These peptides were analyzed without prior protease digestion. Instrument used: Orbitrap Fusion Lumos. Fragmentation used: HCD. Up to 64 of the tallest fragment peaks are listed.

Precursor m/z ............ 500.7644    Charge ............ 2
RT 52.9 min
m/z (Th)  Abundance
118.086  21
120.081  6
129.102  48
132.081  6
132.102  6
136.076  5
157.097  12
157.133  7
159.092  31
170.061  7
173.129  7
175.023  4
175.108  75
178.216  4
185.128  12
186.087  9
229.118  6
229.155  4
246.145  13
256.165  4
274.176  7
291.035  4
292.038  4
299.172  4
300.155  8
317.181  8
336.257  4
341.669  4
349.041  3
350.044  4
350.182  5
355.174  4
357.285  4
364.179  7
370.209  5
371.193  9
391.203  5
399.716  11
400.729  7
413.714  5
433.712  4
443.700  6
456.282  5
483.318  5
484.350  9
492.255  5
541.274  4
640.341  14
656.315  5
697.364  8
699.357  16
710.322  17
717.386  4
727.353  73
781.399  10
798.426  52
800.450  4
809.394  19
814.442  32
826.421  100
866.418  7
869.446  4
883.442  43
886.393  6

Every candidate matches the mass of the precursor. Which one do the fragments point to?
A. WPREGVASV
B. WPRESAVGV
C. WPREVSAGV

The answer is B, WPRESAVGV.

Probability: 99%
Annotated peaks:
118.086: y(1)
157.097: y(2)-18
159.092: immonium W
175.108: y(2)
256.165: y(3)-18
274.176: y(3)
355.174: b(6)-18(2+)
364.179: b(6)(2+)
413.714: b(7)(2+)
433.712: b(8)-17(2+)
492.255: precursor-17(2+)
541.274: int PRESA
640.341: int PRESAV
656.315: b(5)
699.357: a(6)
710.322: b(6)-17
717.386: y(7)
727.353: b(6)
798.426: a(7)
809.394: b(7)-17
814.442: y(8)
826.421: b(7)
866.418: b(8)-17
883.442: b(8)